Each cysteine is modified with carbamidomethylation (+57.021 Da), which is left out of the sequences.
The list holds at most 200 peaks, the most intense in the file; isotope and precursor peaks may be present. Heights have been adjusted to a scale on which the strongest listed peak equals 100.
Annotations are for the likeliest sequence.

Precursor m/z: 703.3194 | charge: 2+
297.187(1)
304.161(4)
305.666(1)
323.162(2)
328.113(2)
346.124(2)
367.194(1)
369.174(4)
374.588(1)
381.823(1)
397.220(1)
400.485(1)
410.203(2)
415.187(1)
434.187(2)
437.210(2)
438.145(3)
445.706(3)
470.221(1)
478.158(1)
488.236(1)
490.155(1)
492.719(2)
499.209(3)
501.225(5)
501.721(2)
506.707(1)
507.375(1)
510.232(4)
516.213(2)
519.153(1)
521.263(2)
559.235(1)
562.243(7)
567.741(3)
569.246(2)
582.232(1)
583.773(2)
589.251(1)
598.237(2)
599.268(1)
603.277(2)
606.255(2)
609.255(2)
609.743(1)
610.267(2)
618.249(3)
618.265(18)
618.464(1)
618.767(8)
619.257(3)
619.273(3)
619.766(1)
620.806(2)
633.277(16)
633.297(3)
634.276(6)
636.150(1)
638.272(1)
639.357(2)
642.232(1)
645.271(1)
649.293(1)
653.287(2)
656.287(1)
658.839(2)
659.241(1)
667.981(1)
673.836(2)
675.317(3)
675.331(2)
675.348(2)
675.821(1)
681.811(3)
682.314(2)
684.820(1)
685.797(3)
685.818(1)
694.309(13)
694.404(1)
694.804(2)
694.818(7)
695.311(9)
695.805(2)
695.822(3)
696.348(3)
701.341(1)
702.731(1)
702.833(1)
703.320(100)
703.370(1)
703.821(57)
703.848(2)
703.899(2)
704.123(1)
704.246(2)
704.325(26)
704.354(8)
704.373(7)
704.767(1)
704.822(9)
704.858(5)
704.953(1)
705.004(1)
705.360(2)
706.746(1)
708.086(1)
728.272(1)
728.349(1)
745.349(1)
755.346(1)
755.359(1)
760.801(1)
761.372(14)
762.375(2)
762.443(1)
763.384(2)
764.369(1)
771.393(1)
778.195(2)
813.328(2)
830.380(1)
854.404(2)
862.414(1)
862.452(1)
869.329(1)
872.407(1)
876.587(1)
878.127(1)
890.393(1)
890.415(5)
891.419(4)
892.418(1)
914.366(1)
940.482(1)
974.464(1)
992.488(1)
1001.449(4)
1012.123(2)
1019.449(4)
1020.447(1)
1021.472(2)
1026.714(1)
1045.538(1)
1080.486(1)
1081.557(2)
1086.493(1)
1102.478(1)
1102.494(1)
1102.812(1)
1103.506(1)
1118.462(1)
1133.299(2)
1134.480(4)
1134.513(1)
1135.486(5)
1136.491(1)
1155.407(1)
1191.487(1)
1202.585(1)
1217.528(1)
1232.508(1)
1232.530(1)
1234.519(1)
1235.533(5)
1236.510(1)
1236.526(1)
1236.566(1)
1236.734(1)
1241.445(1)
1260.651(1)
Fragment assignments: y2+ = 304.16, y4+ = 562.24, y5+ = 633.28, y6+ = 761.37, y7+ = 890.42, y7++ = 445.71, y8+ = 1019.45, y8++ = 510.23, y9+ = 1134.48, y9++ = 567.74, y10+ = 1235.53, y10++ = 618.27, b6+ = 645.27, b10+ = 1102.49, y3-H2O+ = 415.19, y7-H2O+ = 872.41, y8-H2O+ = 1001.45, y8-H2O++ = 501.23, y9-NH3++ = 559.24, y10-H2O+ = 1217.53, y10-H2O++ = 609.26, y10-NH3++ = 609.74, b4-H2O+ = 369.17, b7-H2O+ = 755.36, p-H2O++ = 694.31, p++ = 703.32, internal TDE-H2O = 328.11, internal TDE = 346.12, y10++ iso1 = 618.77, y10++ iso2 = 619.27, y5+ iso1 = 634.28, p++ iso1 = 703.82, y6+ iso1 = 762.38, y7+ iso1 = 891.42, y7+ iso2 = 892.42, y8+ iso1 = 1020.45, b10+ iso1 = 1103.51, y9+ iso1 = 1135.49, y9+ iso2 = 1136.49, y10+ iso1 = 1236.53
Possible sequences: {"GLTDEEKAEEER": "confident"}
Molecular formula: C56H92N16O26; Explained intensity: 57%; Bond coverage: 8 of 11; Measured neutral mass: 1404.624 Da; Order taken from the database: G1-L2, E11-R12

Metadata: Recorded for this sample: organism: Macaca fascicularis; material: sperm. The digest was prepared with trypsin. The spectra were recorded on timsTOF Pro.